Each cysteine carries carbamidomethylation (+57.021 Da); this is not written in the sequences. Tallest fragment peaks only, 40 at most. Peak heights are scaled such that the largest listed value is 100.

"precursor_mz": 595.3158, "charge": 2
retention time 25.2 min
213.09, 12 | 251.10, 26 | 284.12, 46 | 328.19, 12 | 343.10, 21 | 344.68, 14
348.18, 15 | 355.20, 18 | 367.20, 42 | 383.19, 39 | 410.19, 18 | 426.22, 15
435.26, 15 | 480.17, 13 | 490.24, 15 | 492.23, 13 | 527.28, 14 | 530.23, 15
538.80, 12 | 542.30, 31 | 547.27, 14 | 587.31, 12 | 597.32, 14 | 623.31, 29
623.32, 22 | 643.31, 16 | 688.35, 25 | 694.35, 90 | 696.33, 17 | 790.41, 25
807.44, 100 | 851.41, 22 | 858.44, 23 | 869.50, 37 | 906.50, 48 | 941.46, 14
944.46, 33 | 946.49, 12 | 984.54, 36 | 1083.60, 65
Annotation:
213.09	b2
284.12	b3
355.20	a4
367.20	y3
383.19	b4
623.32	y6
694.35	y7
790.41	y8-NH3
807.44	y8
906.50	y9
ID: DPAVLAGQAYGK
ID confidence: 99%
Close rivals: none found
Modifications: none | Precursor mass error: +2.7 ppm | Bonds covered: 6 of 11 | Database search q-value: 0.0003 | Source protein: Fumarylacetoacetate hydrolase family protein (xylX, A0A0H3C4T2) | Protein's organism: Caulobacter vibrioides

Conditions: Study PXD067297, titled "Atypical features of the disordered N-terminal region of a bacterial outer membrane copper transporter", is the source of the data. In terms of species, the sample is from Caulobacter vibrioides NA1000. Conditions of this sample: strain: NA1000; medium: PYE. Protein digestion was performed with trypsin. Instrument for these spectra: timsTOF Pro.